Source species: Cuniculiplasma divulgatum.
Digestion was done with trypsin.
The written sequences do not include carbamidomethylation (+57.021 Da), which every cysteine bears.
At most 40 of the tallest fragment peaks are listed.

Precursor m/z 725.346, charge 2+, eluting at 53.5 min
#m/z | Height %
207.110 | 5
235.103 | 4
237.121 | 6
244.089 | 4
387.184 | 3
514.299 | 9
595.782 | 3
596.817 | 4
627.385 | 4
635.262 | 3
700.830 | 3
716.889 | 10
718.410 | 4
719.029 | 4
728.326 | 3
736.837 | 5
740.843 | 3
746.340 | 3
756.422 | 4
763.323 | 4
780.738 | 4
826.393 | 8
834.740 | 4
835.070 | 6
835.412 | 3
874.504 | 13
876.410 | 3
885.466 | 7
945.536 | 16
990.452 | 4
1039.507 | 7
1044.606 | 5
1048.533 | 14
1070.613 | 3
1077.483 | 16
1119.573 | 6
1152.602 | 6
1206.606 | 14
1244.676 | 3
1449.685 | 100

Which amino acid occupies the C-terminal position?
Arginine, i.e. R.

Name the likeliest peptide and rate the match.
1) NESAYEELPEIR, 99%

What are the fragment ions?
b2	244.089
y4	514.299
y5	627.385
y6	756.422
y7	885.466
y8	1048.533
y9	1119.573
y10	1206.606
parent	1449.685